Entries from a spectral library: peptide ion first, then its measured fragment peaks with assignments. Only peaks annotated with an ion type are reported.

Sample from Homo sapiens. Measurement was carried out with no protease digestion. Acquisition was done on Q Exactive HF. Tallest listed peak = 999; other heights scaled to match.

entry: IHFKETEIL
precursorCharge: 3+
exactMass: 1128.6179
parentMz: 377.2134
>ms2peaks
84.045:19 immonium E-H2O
84.081:21 immonium K-NH3
86.097:999 immonium L/I
132.102:268 y1
203.103:52 ET-CO internal
213.087:12 ET-H2O internal
223.156:23 a2
231.098:14 ET internal
251.151:127 b2
276.171:12 FK internal
285.135:12 HF internal
398.219:43 b3
637.348:36 b5-H2O
655.360:11 b5
738.394:18 b6-H2O
756.405:10 b6
857.455:26 a7
867.438:34 b7-H2O
885.445:70 b7
Certainty: secure

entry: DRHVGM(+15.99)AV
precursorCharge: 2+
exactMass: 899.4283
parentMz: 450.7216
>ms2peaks
72.082:445 immonium V
88.040:74 a1
110.072:79 immonium H
118.087:150 y1
189.124:206 y2
255.110:55 b2-NH3
272.136:107 b2
276.102:85 GM(+15.99)A internal
393.239:53 RHV internal
409.196:176 b3
480.269:93 a4
508.266:201 b4
565.287:522 b5
648.324:285 b6-CH4SO
712.324:999 b6
783.360:164 b7
Certainty: secure